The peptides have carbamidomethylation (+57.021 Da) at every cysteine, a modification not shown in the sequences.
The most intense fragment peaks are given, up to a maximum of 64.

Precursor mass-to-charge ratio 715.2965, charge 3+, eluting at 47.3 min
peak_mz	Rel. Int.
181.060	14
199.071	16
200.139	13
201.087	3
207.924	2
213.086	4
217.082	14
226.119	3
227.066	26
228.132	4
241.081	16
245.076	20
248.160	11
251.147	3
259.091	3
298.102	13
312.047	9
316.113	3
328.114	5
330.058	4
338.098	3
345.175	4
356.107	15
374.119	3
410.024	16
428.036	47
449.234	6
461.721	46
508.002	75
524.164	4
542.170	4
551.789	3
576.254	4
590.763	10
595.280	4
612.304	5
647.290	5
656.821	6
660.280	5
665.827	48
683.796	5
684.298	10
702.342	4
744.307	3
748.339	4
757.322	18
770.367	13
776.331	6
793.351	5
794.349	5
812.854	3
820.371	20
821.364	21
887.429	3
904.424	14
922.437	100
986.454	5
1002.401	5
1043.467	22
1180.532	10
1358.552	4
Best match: EDEEGAFGEHGSQ[Deamidated]GTYSNTK
Confidence: 0.98
Mods: deamidation on Q13 | Molecular formula: C88H126N24O39 | Calculated mass: 2142.8614 Da | Precursor error: +2.9 ppm | Neutral mass: 2142.868 Da | Order not shown by the fragments: E1-D2, G5-A6, G8-E9, S12-Q13, G14-T15, S17-N18, T19-K20
Interpreted peaks: {"248.160": "y2", "449.234": "y4", "612.304": "y5", "770.367": "y7", "986.454": "y9", "1043.467": "y10", "1180.532": "y11", "590.763": "y11^2", "683.796": "y13^2", "757.322": "y14^2", "821.364": "y16^2", "245.076": "b2", "374.119": "b3", "345.175": "y3-NH3", "595.280": "y5-NH3", "748.339": "y14-H2O^2", "812.854": "y16-NH3^2", "227.066": "b2-H2O", "356.107": "b3-H2O", "542.170": "b5-H2O", "217.082": "a2", "298.102": "int EEG-H2O", "316.113": "int EEG"}

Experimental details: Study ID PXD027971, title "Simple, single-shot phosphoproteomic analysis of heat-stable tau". Organisms in this study: Macaca mulatta and Rattus norvegicus. Experimental condition: material: dorsolateral prefrontal cortex; time: 7 years of age; age group: young; extract: heat-stable fraction, TiO2 phosphopeptide enrichment. Digest: trypsin. Acquisition was done on Q Exactive.